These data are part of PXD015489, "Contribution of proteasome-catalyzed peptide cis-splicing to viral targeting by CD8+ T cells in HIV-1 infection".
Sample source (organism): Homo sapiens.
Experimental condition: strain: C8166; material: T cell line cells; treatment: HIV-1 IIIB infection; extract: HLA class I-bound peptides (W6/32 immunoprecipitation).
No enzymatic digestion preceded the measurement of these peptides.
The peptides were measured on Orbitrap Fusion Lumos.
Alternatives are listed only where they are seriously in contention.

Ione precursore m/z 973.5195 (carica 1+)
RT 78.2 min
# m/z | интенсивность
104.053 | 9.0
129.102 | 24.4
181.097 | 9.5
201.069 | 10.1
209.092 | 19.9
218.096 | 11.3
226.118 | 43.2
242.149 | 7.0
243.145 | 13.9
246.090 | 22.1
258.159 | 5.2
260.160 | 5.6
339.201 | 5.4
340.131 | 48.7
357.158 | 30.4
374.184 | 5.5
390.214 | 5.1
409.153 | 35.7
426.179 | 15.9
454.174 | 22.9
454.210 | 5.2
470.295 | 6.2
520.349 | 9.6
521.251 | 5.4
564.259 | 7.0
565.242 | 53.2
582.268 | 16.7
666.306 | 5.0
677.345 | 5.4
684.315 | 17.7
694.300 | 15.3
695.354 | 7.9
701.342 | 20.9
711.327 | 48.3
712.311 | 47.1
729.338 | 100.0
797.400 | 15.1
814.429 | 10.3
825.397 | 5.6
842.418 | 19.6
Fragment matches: y4 at 520.349, b2 at 209.092, b3 at 340.131, b4 at 454.174, b5 at 582.268, b6 at 729.338, b7 at 842.418, b5-H2O at 564.259, b5-NH3 at 565.242, b6-H2O at 711.327, b6-NH3 at 712.311, b7-NH3 at 825.397, a2 at 181.097, a4 at 426.179, a6 at 701.342, a7 at 814.429, internal MN-CO at 218.096, internal NK at 243.145, internal MN at 246.090, internal MNK at 374.184, internal NKF at 390.214, internal MNKF at 521.251, M immonium at 104.053
Peptide: (pyro)-QPMNKFLL (confidence 0.99)
PTMs: cyclisation to pyroglutamate on the N-terminus
Formula: C46H72N10O11S
Theoretical neutral mass: 972.5103 Da
Intensity explained: 68%
Backbone bonds with an ion: 6 of 7
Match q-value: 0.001
From protein: Mitogen-activated protein kinase kinase kinase kinase 1 (MAP4K1, Q92918)
Location: 638-645
Taxon: Homo sapiens
Precursor neutral mass: 972.512 Da
Order not fixed by the main ion series: Q1-P2